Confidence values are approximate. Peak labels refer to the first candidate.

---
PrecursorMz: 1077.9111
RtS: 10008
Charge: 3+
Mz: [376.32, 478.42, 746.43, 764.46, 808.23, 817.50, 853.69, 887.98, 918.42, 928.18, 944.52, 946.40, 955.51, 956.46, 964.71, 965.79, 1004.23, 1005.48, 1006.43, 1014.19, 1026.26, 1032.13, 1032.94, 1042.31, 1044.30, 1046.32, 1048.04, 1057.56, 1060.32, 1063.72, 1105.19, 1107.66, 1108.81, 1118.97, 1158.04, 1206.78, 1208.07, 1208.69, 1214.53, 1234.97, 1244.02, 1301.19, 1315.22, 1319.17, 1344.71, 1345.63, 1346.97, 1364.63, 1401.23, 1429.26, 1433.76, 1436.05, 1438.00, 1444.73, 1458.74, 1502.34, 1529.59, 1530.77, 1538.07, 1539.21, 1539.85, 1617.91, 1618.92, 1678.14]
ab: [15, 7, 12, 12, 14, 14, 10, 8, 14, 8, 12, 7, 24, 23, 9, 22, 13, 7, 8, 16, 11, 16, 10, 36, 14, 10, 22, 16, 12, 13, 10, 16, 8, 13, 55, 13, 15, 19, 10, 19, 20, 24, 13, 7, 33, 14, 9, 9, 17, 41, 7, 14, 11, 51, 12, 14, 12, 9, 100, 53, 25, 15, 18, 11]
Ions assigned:
y1: 376.32
y4: 764.46
y6: 1006.43
y7: 1107.66
y8: 1206.78
y11: 1433.76
y13: 1617.91
y14 2+: 887.98
y15 2+: 944.52
y19 2+: 1158.04
y20 2+: 1208.07
y21 2+: 1244.02
y24 2+: 1401.23
y25 2+: 1444.73
b5: 746.43
b6: 817.50
b7: 918.42
b12: 1458.74
b13 2+: 808.23
b24 2+: 1364.63
b22 2+ or y21-H2O 2+: 1234.97
y7 M+1: 1108.81
y13 M+1: 1618.92
ID: (+229.16)-DSLSNATPC(+57.02)AVLRPSGAVVTLEC(+57.02)VEK(+229.16), 0.99
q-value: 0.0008 | Organism: Homo sapiens | Precursor neutral mass: 3230.711 Da | Order not shown by the fragments: L3-N5, P8-V11, P14-S15, G16-V18, L21-E22, C23-V24

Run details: The origin of the sample is Homo sapiens. Proteins were digested with trypsin. Recorded with CID fragmentation (instrument: Orbitrap Fusion Lumos). Expect fragment mass errors of up to 0.5 m/z.